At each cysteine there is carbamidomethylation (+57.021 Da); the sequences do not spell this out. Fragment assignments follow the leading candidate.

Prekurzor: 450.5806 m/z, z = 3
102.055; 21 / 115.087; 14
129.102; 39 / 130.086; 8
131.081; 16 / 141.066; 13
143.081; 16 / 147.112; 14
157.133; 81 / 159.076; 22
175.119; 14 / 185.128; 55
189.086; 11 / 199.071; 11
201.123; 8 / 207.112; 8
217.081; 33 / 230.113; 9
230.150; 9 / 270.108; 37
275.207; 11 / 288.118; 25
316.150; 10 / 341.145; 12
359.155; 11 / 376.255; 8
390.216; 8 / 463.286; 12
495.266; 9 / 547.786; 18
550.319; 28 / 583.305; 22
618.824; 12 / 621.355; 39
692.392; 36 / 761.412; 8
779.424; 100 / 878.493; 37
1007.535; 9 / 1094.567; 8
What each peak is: {"147.112": "y1", "275.207": "y2", "376.255": "y3", "463.286": "y4", "550.319": "y5", "621.355": "y6", "692.392": "y7", "779.424": "y8", "390.216": "y8(2+)", "878.493": "y9", "1007.535": "y10", "1094.567": "y11", "547.786": "y11(2+)", "583.305": "y12(2+)", "618.824": "y13(2+)", "185.128": "b2", "129.102": "y1-H2O", "130.086": "y1-NH3", "761.412": "y8-H2O", "495.266": "y10-H2O(2+)", "157.133": "a2", "115.087": "internal-AA-CO", "131.081": "internal-AS-CO", "141.066": "internal-AS-H2O", "143.081": "internal-AA", "159.076": "internal-AS", "189.086": "internal-ST", "199.071": "internal-SE-H2O", "217.081": "internal-SE", "230.113": "internal-AAS", "230.150": "internal-TK", "270.108": "internal-ASE-H2O", "288.118": "internal-ASE", "316.150": "internal-SEV", "359.155": "internal-AASE", "102.055": "imm(E)"}
Candidate: LAASEVSAASSTKK
Match probability: 99%
Formula: C56H100N16O22 | Calculated mass: 1348.7198 Da | Precursor error: +0.1 ppm | Share of listed intensity explained: 95% | Protein: Echinoderm microtubule-associated protein-like 4 (LOC115597163, A0A671XXX1) | Protein positions: 59-72 | Taxon: Sparus aurata | Precursor neutral mass: 1348.720 Da | Order taken from the database: none

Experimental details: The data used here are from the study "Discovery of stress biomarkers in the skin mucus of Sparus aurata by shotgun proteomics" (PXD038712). The sample was taken from Sparus aurata. Conditions of this sample: material: skin mucus; treatment: hypoxia. Proteins were proteolysed with trypsin. The measurements were made on Q Exactive.